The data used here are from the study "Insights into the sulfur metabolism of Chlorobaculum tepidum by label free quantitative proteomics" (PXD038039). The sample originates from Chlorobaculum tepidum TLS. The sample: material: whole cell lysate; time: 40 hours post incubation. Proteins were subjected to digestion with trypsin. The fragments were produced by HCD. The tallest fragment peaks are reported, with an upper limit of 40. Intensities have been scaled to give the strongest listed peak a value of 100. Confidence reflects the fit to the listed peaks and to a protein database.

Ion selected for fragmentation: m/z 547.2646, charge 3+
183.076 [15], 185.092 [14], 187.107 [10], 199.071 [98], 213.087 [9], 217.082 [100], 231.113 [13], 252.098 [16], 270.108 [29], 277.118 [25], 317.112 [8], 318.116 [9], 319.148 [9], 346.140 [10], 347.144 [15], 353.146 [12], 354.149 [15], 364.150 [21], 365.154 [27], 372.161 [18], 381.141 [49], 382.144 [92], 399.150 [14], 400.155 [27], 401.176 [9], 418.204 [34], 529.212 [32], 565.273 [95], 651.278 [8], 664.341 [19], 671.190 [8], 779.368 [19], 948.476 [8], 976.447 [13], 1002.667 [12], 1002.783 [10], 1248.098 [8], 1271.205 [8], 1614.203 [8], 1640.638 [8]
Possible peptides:
1. DPLKMFEDVFNER: 0.90
PTMs: none
Molecular formula: C73H110N18O23S
Precursor mass error: +0.5 ppm
Cleavages seen: 5 of 12
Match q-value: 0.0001
Species: Chlorobaculum tepidum
Precursor neutral mass: 1638.772 Da
Ion assignments:
y3 418.204
y4 565.273
y5 664.341
y6 779.368
b2 213.087
b8 976.447
y3-NH3 401.176
a2 185.092